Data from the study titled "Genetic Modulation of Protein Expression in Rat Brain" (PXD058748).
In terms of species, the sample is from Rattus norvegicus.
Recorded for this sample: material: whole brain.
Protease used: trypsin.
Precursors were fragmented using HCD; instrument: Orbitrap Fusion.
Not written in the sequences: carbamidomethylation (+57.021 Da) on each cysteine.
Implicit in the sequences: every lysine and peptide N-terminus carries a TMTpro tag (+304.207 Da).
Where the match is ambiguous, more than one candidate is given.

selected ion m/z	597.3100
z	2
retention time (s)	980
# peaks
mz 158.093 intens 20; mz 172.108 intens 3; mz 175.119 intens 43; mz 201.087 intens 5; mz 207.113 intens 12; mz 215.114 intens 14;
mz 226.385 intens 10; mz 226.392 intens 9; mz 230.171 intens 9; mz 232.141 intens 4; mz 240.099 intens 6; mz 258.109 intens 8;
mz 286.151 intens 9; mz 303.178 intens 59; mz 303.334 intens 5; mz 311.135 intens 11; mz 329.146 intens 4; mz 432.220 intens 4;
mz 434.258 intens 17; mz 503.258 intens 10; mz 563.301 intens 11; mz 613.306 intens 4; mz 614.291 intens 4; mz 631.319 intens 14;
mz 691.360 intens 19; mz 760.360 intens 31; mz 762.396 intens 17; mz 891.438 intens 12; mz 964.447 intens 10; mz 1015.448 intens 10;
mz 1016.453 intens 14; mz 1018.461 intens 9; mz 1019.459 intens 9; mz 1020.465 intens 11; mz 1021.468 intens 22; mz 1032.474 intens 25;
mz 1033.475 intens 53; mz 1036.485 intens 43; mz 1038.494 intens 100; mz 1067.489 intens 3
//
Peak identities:
y1 +R: 175.119
y2 +G: 232.141
y3 +A: 303.178
y4 +E: 432.220
y5 +A: 503.258
y6 +Q: 631.319
y7 +E: 760.360
b1 +E: 434.258
b2 +E: 563.301
b3 +Q: 691.360
b4 +A: 762.396
b5 +E: 891.438
y1-17: 158.093
y2-17: 215.114
y3-17: 286.151
y6-18: 613.306
y6-17: 614.291
AE internal: 201.087
EQ-18 internal: 240.099
EQ internal: 258.109
EQA-18 internal: 311.135
EQA internal: 329.146
Suggested sequence: EEQAEAGR (prob. 0.99)
Monoisotopic mass: 1192.6009 Da | Precursor error: +3.8 ppm | Explained intensity: 48% | Bond coverage: 7 of 7 | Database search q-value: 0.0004 | Source protein: Protein phosphatase 6, regulatory subunit 2 (Ppp6r2, A0A0G2JV49) | Measured neutral mass: 1192.605 Da | Residues whose order the peaks leave open: none